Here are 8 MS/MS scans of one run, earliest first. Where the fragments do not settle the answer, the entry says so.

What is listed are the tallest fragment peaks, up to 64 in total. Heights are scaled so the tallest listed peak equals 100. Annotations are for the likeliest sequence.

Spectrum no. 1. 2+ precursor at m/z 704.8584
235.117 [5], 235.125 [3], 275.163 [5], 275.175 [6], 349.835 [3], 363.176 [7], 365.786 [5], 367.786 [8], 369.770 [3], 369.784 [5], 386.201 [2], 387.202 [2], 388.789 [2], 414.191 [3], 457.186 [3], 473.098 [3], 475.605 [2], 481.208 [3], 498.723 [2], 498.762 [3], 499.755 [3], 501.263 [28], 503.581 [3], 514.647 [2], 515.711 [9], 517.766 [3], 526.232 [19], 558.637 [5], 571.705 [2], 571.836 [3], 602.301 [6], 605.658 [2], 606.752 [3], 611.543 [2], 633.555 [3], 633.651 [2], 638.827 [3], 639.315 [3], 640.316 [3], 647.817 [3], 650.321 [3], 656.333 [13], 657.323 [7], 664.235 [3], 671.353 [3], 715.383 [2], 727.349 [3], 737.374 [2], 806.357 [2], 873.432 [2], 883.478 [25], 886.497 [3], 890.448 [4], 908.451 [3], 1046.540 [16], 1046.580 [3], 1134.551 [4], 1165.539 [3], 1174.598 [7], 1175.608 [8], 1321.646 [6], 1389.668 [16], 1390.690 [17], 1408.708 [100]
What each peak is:
prec: 1408.708
y4: 501.263
y8: 883.478
b4: 526.232
y9: 1046.540
y11(2+): 656.333
y10 13C: 1175.608
y10: 1174.598
b3: 363.176
y5: 602.301
b2: 235.117
b8-H2O: 890.448
b10: 1134.551
y11-NH3(2+): 647.817
b8: 908.451
y3-H2O: 386.201
y6: 715.383
Best candidate: PHQYPALTPEQK (high, 99%)

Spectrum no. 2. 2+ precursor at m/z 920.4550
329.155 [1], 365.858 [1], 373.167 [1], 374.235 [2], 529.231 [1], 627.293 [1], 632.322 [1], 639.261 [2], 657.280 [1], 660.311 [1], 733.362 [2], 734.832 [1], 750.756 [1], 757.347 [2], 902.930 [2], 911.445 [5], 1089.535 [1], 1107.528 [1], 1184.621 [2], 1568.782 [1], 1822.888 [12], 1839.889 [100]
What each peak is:
prec: 1839.889
prec-H2O(2+): 911.445
y6: 733.362
b6-H2O: 639.261
y3: 374.235
y13: 1568.782
b5: 529.231
b10-H2O: 1089.535
y5: 632.322
b10: 1107.528
b6: 657.280
b12-H2O(2+): 660.311
Best candidate: EAAEQQVTHLTEELNK (fairly high, 90%)

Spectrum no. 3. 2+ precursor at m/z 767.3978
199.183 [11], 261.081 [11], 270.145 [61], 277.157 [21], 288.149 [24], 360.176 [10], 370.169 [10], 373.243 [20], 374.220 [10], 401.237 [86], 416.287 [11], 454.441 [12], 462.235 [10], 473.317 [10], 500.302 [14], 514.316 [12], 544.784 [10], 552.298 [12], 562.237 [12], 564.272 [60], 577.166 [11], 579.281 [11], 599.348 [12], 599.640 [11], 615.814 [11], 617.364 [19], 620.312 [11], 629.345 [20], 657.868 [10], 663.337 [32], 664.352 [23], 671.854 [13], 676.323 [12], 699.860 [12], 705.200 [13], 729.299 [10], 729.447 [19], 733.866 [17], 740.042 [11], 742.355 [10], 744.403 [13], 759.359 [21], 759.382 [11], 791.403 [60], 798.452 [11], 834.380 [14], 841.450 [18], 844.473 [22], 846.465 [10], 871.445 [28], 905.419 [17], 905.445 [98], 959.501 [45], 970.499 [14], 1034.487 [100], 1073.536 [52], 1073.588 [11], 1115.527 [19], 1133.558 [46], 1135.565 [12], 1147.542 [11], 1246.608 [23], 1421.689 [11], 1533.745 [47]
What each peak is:
y8: 1034.487
y7: 905.445
b4: 401.237
b3-H2O: 270.145
y4: 564.272
y6: 791.403
y9: 1133.558
y5: 663.337
b8: 871.445
a4: 373.243
b6: 629.345
y7-CH4SO: 841.450
b5: 500.302
y11-NH3(2+): 671.854
y5-CH4SO: 599.348
Best candidate: SSLLVENQVLM[Oxidation]ER (high, 99%)
Probably mixed in: LANYNDDLAEAVVK, 2+, precursor 767.89. Ions: y4 416.287, b4 462.235, y7 729.447, y8 844.473, y9 959.501, y10 1073.536, y13 1421.689

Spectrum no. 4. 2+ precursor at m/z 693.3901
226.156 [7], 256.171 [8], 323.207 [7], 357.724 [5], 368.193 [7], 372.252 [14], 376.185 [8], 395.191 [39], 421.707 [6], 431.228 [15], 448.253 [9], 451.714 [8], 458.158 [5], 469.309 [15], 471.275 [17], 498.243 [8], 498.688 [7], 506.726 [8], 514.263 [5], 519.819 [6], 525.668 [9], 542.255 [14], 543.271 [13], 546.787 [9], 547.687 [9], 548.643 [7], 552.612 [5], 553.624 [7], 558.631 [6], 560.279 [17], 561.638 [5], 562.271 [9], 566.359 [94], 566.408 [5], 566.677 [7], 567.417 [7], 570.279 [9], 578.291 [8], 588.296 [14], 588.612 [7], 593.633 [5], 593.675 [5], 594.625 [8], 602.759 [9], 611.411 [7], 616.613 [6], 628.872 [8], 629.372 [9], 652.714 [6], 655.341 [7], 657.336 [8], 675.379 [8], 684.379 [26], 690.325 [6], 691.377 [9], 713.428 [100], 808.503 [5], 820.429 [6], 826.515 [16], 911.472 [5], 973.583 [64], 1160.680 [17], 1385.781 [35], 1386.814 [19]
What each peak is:
y6: 713.428
y5: 566.359
y8: 973.583
b4-H2O: 395.191
prec: 1385.781
prec-H2O(2+): 684.379
b5: 560.279
y7: 826.515
y4: 469.309
internal-PSVF: 431.228
b5-H2O: 542.255
y11(2+) 13C: 629.372
internal-PSVFIF: 691.377
y11(2+): 628.872
y2-H2O: 226.156
b6-H2O: 655.341
internal-PPK: 323.207
b7: 820.429
Best candidate: EPSVFIFPPKPK (high, 99%)

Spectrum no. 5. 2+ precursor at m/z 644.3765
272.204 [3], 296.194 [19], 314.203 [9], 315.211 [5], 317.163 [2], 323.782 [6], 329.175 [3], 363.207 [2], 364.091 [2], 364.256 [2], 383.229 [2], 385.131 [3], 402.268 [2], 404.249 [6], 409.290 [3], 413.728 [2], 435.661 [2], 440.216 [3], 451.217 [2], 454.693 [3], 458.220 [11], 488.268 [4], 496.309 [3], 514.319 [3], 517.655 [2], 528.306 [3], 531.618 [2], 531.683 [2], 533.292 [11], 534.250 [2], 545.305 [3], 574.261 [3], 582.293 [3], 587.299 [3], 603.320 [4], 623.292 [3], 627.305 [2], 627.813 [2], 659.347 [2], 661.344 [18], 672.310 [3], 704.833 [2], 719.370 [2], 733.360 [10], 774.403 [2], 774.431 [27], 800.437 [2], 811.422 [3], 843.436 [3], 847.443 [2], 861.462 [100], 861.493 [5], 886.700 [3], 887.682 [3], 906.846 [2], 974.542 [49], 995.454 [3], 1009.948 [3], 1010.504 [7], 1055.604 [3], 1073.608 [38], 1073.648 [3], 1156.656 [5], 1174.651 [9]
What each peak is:
y8: 861.462
y9: 974.542
y10: 1073.608
y7: 774.431
b3-H2O: 296.194
y6: 661.344
y5: 533.292
internal-SLQE: 458.220
b3: 314.203
y11: 1174.651
y4: 404.249
y11-H2O: 1156.656
b5: 514.319
y8-H2O: 843.436
y10-H2O(2+): 528.306
b5-H2O: 496.309
y10-H2O: 1055.604
Best candidate: LTVLSLQESGLK (high, 99%)

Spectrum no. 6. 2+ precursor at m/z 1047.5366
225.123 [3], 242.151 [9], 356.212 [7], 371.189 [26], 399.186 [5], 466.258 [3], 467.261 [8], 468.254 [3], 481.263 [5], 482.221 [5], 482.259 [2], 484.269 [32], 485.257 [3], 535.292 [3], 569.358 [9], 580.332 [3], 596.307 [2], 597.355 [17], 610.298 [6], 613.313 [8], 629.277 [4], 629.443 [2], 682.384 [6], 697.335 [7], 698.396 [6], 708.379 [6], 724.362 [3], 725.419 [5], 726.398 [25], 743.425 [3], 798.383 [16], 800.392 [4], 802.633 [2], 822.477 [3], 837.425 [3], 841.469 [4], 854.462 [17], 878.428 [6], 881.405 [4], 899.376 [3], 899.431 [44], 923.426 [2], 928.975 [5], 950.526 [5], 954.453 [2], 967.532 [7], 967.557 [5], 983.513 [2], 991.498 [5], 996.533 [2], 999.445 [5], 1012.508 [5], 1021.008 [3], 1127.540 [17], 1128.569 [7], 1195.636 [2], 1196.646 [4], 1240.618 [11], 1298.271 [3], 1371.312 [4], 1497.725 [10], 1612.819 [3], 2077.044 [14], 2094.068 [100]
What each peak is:
y10: 1127.540
y11: 1240.618
y14: 1497.725
b4-NH3: 467.261
b9-NH3: 950.526
b9: 967.557
Best candidate: RDLVLAADLASLYAMTQDK (low, 60%)

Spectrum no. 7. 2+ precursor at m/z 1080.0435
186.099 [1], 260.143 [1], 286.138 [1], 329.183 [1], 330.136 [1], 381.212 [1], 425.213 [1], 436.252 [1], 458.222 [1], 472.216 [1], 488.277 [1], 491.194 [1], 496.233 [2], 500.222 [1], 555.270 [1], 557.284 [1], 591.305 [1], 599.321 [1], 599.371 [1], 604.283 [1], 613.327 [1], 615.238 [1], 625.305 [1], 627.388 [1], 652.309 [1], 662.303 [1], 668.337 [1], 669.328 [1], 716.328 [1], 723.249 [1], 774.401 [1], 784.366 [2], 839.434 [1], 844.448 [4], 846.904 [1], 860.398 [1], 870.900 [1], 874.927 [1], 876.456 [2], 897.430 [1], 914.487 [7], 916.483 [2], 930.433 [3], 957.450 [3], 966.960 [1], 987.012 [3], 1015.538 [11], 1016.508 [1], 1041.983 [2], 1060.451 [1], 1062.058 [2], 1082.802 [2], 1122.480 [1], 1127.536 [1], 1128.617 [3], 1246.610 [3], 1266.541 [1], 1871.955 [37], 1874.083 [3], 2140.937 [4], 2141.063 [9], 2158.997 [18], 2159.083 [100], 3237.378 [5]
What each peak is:
prec: 2159.083
y17: 1871.955
y9: 1015.538
y8: 914.487
y15(2+): 844.448
b8: 930.433
y10: 1128.617
y18(2+): 987.012
b4: 472.216
y4: 488.277
internal-TPS: 286.138
internal-DTLQ: 458.222
b6: 668.337
a2: 260.143
internal-PSPV: 381.212
Best candidate: WTPSPVDFTITPDTLQNVK (high, 99%)

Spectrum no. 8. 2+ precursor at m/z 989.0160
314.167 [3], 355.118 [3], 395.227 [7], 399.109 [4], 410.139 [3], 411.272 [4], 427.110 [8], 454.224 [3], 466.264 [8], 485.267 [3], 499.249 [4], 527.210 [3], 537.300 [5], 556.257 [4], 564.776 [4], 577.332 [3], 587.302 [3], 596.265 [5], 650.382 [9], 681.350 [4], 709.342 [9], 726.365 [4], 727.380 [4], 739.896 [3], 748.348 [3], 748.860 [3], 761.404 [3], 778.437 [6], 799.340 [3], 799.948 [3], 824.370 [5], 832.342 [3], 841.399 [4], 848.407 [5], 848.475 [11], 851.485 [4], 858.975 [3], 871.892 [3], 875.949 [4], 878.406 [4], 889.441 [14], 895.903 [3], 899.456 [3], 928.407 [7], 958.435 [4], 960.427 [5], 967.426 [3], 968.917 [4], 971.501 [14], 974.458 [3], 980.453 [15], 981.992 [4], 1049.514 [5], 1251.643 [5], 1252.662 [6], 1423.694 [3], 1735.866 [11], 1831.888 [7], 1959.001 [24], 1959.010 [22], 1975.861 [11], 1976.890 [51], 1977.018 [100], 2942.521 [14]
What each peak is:
prec: 1977.018
y16: 1735.866
y6: 650.382
b6-NH3: 709.342
y4: 466.264
y3: 395.227
y7: 778.437
y5: 537.300
b7-NH3: 824.370
b5-NH3: 596.265
y12: 1251.643
b6: 726.365
b7: 841.399
b4: 499.249
y14(2+): 739.896
b13-NH3: 1423.694
y7-NH3: 761.404
Best candidate: QLQENLDSTVAQLAAFTK (high, 99%)

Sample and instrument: Derived from Bos taurus. Conditions of this sample: strain: Holstein (donor dams); material: pooled embryos; setting: developed in vivo; time: 8-12 cell stage. The proteins were cleaved with trypsin. Measurements were performed with timsTOF Pro as the instrument.